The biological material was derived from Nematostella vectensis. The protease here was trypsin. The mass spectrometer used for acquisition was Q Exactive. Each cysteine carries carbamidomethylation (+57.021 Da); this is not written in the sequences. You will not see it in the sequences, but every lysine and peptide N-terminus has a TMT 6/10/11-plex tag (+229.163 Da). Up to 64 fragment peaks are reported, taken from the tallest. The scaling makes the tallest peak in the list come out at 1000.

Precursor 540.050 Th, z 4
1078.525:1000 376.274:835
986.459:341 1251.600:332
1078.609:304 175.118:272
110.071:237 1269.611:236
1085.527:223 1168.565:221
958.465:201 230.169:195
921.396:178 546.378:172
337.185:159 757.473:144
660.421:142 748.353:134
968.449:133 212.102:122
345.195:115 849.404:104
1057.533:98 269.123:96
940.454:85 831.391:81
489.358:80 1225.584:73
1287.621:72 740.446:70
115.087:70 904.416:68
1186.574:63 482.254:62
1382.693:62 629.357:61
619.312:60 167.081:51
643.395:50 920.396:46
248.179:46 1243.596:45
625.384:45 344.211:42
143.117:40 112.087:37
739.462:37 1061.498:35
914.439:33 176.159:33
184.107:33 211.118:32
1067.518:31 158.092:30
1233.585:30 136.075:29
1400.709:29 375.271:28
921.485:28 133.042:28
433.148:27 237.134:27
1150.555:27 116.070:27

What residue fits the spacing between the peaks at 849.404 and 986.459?
Gap: 137.055 | Match: histidine (H) | Residue mass: 137.059

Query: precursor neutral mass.
Neutral mass = 4 × (m/z − 1.00728) = 2156.171 Da.

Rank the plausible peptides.
DHHETHVTTLPNGIK
Match confidence: 0.99

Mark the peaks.
110.07 imm. H; 184.11 internal PN-CO; 212.10 internal PN; 230.17 intact tag; 237.13 internal HV; 269.12 internal PNG; 345.20 b1; 376.27 y1; 482.25 b2; 489.36 y2; 546.38 y3; 619.31 b3; 643.40 y4-NH3; 660.42 y4; 740.45 y5-NH3; 748.35 b4; 757.47 y5; 831.39 b5-H2O; 849.40 b5; 958.47 a6; 968.45 b6-H2O; 986.46 b6; 1057.53 a7; 1067.52 b7-H2O; 1085.53 b7; 1168.57 b8-H2O; 1186.57 b8; 1269.61 b9-H2O; 1287.62 b9; 1382.69 b10-H2O; 1400.71 b10

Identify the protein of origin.
Mitochondrial-processing peptidase subunit alpha (NEMVEDRAFT_v1g11103, A7SBN5), residues 35 to 49.

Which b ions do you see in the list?
b1, b2, b3, b4, b5, b6, b7, b8, b9 and b10.

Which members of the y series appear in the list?
y1, y2, y3, y4 and y5.

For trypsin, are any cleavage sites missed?
No missed cleavages.